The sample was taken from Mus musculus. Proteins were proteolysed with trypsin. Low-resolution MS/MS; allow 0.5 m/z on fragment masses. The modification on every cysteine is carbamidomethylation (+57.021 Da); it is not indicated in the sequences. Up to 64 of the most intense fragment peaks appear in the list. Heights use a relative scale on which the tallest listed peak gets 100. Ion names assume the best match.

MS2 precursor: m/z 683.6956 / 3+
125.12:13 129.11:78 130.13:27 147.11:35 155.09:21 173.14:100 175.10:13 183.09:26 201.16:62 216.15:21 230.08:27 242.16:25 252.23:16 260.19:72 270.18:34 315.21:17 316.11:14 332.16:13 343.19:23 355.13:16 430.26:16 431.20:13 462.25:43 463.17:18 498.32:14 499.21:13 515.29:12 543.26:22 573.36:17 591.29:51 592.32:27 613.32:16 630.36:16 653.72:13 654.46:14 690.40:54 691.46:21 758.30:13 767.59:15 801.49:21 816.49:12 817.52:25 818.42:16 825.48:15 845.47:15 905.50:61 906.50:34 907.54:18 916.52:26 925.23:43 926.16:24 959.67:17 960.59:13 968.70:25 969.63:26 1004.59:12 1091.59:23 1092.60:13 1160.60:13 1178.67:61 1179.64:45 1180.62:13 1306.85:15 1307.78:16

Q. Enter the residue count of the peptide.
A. The peptide is 19 residues long.

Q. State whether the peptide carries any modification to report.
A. No, none to report.

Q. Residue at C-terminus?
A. It is lysine (K).

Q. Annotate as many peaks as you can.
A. 147.11 (y1 +K), 260.19 (y2 +L), 462.25 (y4 +SD), 591.29 (y5 +E), 690.40 (y6 +V), 818.42 (y7 +Q), 905.50 (y8 +S), 1004.59 (y9 +V), 1091.59 (y10 +S), 1178.67 (y11 +S), 1306.85 (y12 +K), 767.59 (y14++ +NL), 925.23 (y17++ +SLD), 968.70 (y18++ +S), 201.16 (b2 +LS), 630.36 (b6), 129.11 (y1-H2O), 1160.60 (y11-H2O), 959.67 (y18-H2O++), 183.09 (b2-H2O), 270.18 (b3-H2O), 498.32 (b5-H2O), 613.32 (b6-NH3), 173.14 (a2), 463.17 (y4 13C), 691.46 (y6 13C), 906.50 (y8 13C), 1092.60 (y10 13C), 1179.64 (y11 13C)

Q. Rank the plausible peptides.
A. LSSLDNLKSSVSQVESDLK
Reliability: confident, 99%